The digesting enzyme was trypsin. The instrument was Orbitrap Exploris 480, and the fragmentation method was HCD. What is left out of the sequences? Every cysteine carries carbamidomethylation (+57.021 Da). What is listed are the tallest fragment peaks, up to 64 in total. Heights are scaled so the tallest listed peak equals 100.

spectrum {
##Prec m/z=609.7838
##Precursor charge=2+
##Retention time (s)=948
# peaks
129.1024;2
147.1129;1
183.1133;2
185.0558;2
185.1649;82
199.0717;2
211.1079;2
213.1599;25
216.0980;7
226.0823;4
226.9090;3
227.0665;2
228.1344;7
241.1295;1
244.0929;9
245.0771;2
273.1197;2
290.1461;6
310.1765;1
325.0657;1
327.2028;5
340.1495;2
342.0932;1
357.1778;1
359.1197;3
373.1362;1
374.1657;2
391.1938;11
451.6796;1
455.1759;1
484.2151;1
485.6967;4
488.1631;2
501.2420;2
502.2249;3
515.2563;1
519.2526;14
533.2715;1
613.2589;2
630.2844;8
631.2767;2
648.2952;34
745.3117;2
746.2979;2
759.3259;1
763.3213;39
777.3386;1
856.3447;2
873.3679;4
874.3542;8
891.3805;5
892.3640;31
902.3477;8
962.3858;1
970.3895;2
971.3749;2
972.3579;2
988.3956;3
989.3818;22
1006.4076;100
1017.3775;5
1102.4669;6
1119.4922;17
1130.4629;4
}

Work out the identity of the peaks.
  290.1461 y2
  391.1938 y3
  519.2526 y4
  648.2952 y5
  763.3213 y6
  892.3640 y7
  1006.4076 y8
  1119.4922 y9
  213.1599 b2
  327.2028 b3
  273.1197 y2-NH3
  374.1657 y3-NH3
  501.2420 y4-H2O
  502.2249 y4-NH3
  630.2844 y5-H2O
  745.3117 y6-H2O
  746.2979 y6-NH3
  874.3542 y7-H2O
  988.3956 y8-H2O
  989.3818 y8-NH3
  1102.4669 y9-NH3
  310.1765 b3-NH3
  185.1649 a2
  216.0980 int. NE-CO
  226.0823 int. NE-H2O
  227.0665 int. ED-H2O
  228.1344 int. LN
  244.0929 int. NE
  245.0771 int. ED
  357.1778 int. LNE
  359.1197 int. NED
  373.1362 int. DEQ
  488.1631 int. NEDE
  515.2563 int. EQTR

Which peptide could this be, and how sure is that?
1. VLNEDEQTRD: high

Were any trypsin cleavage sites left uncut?
Yes, 1: after R9.

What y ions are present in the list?
y2, y3, y4, y5, y6, y7, y8 and y9.